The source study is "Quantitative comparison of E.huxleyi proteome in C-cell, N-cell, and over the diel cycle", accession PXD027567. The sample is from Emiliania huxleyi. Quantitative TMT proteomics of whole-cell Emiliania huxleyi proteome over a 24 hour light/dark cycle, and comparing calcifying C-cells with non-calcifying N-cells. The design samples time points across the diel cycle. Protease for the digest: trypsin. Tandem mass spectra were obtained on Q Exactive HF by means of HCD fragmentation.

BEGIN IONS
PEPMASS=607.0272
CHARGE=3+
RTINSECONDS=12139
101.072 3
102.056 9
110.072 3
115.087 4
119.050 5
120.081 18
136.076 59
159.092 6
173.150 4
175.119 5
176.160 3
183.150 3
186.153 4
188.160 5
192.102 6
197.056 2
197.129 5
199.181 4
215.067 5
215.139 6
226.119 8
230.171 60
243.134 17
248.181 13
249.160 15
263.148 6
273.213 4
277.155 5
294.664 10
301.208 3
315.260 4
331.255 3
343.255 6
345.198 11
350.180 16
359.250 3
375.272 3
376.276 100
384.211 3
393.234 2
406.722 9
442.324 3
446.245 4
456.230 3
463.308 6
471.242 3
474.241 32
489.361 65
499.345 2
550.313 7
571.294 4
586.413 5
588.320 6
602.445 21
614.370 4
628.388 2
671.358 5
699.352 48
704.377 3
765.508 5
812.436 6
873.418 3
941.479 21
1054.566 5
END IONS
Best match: (tmt)-DEPQLELYLIK(tmt)
ID confidence: firm, 99%
Modifications: a TMT 6/10/11-plex tag on the N-terminus and a TMT 6/10/11-plex tag on K11
Calculated monoisotopic mass: 1818.0544 Da
Share of listed intensity explained: 71%
Bonds covered: 10 of 10
Residues whose order the peaks leave open: none
Interpreted peaks: 101.072 = immonium Q | 102.056 = immonium E | 136.076 = immonium Y | 215.139 = internal LE-CO | 226.119 = internal PQ | 230.171 = tag ion | 243.134 = internal LE | 249.160 = internal LY-CO | 277.155 = internal LY | 345.198 = b1 | 359.250 = y1-NH3 | 376.276 = y1 | 446.245 = a2 | 456.230 = b2-H2O | 474.241 = b2 | 489.361 = y2 | 571.294 = b3 | 602.445 = y3 | 671.358 = a4 | 699.352 = b4 | 765.508 = y4 | 812.436 = b5 | 941.479 = b6 | 1054.566 = b7